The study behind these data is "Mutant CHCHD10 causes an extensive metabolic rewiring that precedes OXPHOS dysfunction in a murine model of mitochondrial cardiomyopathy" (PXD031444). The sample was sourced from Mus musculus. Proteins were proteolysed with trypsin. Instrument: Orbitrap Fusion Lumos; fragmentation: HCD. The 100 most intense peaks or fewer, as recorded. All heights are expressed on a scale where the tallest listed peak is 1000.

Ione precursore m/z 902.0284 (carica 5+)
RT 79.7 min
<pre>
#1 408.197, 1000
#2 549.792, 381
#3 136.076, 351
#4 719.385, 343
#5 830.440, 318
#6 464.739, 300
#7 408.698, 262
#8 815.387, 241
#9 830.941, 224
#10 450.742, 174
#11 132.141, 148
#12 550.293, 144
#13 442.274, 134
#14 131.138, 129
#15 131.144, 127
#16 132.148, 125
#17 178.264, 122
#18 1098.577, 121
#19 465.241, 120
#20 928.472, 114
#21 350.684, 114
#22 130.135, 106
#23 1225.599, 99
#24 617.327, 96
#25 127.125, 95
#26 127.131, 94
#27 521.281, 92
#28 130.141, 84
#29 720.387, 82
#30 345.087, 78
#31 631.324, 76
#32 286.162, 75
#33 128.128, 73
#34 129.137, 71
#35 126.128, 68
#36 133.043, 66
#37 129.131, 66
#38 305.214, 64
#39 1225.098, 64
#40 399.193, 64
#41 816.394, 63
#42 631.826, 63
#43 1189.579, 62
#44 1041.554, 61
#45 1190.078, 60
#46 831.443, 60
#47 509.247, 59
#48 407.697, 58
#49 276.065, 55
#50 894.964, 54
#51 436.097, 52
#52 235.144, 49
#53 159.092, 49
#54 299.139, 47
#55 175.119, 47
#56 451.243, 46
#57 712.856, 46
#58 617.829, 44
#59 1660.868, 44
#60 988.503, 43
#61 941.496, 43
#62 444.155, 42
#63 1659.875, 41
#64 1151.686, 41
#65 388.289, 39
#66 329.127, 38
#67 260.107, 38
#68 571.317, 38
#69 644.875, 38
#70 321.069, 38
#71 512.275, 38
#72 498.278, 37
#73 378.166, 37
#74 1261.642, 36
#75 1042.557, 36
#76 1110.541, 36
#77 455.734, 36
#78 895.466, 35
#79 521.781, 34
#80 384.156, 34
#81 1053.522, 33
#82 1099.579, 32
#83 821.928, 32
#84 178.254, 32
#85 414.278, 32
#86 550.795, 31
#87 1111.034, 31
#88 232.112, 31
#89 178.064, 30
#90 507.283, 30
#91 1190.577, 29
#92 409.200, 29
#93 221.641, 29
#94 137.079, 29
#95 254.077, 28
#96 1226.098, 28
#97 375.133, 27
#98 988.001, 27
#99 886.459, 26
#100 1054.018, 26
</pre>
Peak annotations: 175.12 [y1] | 509.25 [y4] | 719.39 [y6] | 1151.69 [y7] | 644.88 [y8^2] | 1659.88 [y11] | 830.44 [y11^2] | 894.96 [y12^2] | 988.00 [y13^2] | 1053.52 [y14^2] | 1110.54 [y15^2] | 1189.58 [y17^2] | 1225.10 [y18^2] | 442.27 [b1] | 221.64 [b1^2] | 571.32 [b2] | 286.16 [b2^2] | 350.68 [b3^2] | 815.39 [b4] | 408.20 [b4^2] | 928.47 [b5] | 464.74 [b5^2] | 1041.55 [b6] | 521.28 [b6^2] | 1098.58 [b7] | 549.79 [b7^2] | 1261.64 [b8] | 631.32 [b8^2] | 712.86 [b9^2] | 821.93 [y11-NH3^2] | 399.19 [b4-H2O^2] | 455.73 [b5-H2O^2] | 512.28 [b6-H2O^2] | 414.28 [a1] | 232.11 [int. C[Carbamidomethyl]V-CO] | 260.11 [int. C[Carbamidomethyl]V] | 276.07 [int. DC[Carbamidomethyl]] | 321.07 [int. C[Carbamidomethyl]C[Carbamidomethyl]] | 375.13 [int. VDC[Carbamidomethyl]] | 378.17 [int. YVD] | 384.16 [int. GYY] | 436.10 [int. DC[Carbamidomethyl]C[Carbamidomethyl]] | 941.50 [int. PC[Carbamidomethyl]NHK[TMTpro]] | 133.04 [imm. C(cam)] | 136.08 [imm. Y] | 159.09 [imm. W] | 305.21 [cleaved tag] | 126.13 [tag reporter] | 127.13 [tag reporter] | 127.13 [tag reporter] | 128.13 [tag reporter] | 129.13 [tag reporter] | 129.14 [tag reporter] | 130.14 [tag reporter] | 130.14 [tag reporter] | 131.14 [tag reporter] | 131.14 [tag reporter] | 132.14 [tag reporter] | 132.15 [tag reporter] | 137.08 [imm. Y isotope] | 408.70 [b4^2 isotope] | 409.20 [b4^2 2nd isotope] | 465.24 [b5^2 isotope] | 521.78 [b6^2 isotope] | 550.29 [b7^2 isotope] | 550.80 [b7^2 2nd isotope] | 631.83 [b8^2 isotope] | 720.39 [y6 isotope] | 816.39 [b4 isotope] | 830.94 [y11^2 isotope] | 831.44 [y11^2 2nd isotope] | 895.47 [y12^2 isotope] | 988.50 [y13^2 isotope] | 1042.56 [b6 isotope] | 1054.02 [y14^2 isotope] | 1099.58 [b7 isotope] | 1111.03 [y15^2 isotope] | 1190.08 [y17^2 isotope] | 1190.58 [y17^2 2nd isotope] | 1225.60 [y18^2 isotope] | 1226.10 [y18^2 2nd isotope] | 1660.87 [y11 isotope]
Sequence: [TMTpro]-HEEDLLGYYVDC[Carbamidomethyl]C[Carbamidomethyl]VAGTNMWEPC[Carbamidomethyl]NHK[TMTpro]PIGYNR (very high)
Calculated monoisotopic mass: 4505.0947 Da
Intensity explained: 89%
From protein: Myomesin 2 (Myom2, Q14BI5)
Protein positions: 637-668
Observed mass: 4505.106 Da
Residues the ladder does not order: V10-V14, G16-T17, P22-N24, P27-I28, G29-N31